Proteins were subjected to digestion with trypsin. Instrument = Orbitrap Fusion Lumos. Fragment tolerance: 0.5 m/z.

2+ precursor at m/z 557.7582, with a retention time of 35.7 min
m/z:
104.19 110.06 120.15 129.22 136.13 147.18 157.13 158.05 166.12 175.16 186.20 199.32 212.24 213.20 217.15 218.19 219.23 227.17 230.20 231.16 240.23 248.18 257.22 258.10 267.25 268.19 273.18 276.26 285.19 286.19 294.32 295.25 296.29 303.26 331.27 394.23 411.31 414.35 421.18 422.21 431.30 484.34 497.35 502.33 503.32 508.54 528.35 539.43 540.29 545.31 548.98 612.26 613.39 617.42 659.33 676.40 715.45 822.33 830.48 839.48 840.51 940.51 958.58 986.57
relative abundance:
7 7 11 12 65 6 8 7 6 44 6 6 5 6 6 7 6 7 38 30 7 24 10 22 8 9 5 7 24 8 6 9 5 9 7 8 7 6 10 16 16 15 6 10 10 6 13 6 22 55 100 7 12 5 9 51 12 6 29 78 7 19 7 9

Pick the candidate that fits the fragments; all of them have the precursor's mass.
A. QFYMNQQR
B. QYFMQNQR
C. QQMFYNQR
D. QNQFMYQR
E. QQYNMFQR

It's A: QFYMNQQR. Counting the matched b and y ions gives 10 for A, 7 for B, 5 for C, 4 for D and 5 for E.

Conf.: very strong
Fragment assignments: 175.16 is y1 | 303.26 is y2 | 431.30 is y3 | 545.31 is y4 | 273.18 is y4^2 | 676.40 is y5 | 839.48 is y6 | 986.57 is y7 | 276.26 is b2 | 940.51 is b7 | 157.13 is y1-H2O | 285.19 is y2-H2O | 414.35 is y3-NH3 | 528.35 is y4-NH3 | 659.33 is y5-NH3 | 822.33 is y6-NH3 | 258.10 is b2-H2O | 421.18 is b3-H2O | 422.21 is b3-NH3 | 248.18 is a2 | 411.31 is a3 | 548.98 is prec-H2O^2 | 104.19 is imm. M | 120.15 is imm. F | 136.13 is imm. Y | 840.51 is y6 iso1